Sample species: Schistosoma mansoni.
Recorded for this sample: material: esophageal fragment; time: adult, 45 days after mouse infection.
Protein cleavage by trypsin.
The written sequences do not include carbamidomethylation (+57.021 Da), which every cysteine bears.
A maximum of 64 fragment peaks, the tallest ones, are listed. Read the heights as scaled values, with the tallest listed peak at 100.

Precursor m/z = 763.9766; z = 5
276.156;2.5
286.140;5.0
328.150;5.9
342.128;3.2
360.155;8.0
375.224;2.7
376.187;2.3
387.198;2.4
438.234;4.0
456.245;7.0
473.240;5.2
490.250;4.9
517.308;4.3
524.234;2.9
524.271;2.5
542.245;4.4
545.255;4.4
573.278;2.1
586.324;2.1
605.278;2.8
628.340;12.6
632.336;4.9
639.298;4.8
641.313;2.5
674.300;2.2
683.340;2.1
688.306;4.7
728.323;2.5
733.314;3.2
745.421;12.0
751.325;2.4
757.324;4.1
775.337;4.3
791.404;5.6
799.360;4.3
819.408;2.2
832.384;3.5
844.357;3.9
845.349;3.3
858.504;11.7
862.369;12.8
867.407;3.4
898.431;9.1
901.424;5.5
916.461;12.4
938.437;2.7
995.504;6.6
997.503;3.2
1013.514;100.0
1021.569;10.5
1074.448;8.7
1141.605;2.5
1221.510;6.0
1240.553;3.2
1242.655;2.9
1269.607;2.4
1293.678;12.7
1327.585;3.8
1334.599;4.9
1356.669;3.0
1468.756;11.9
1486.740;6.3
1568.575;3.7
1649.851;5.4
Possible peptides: {"GSNKWDSSPDFLINLEKDTAEPETKPPTLDDVEK": "99%"}
Calculated monoisotopic mass: 3814.8425 Da; Backbone bonds with an ion: 18 of 33
Peak labels: {"y2": 276.156, "y3": 375.224, "y4": 490.250, "y5": 605.278, "y7": 819.408, "y8": 916.461, "y9": 1013.514, "y10": 1141.605, "y11": 1242.655, "y13": 1468.756, "b4": 387.198, "b5": 573.278, "b6": 688.306, "b7": 775.337, "b8": 862.369, "b10": 1074.448, "b11": 1221.510, "b12": 1334.599, "y9-H2O": 995.504, "b7-H2O": 757.324, "b8-H2O": 844.357, "b8-NH3": 845.349, "internal PET": 328.150, "internal PDF": 360.155, "internal DFL": 376.187, "internal PETK": 456.245, "internal PDFL": 473.240, "internal PPTLD": 524.271, "internal PTLDD": 542.245, "internal PDFLI": 586.324, "internal PPTLDD": 639.298, "internal PTLDDV": 641.313}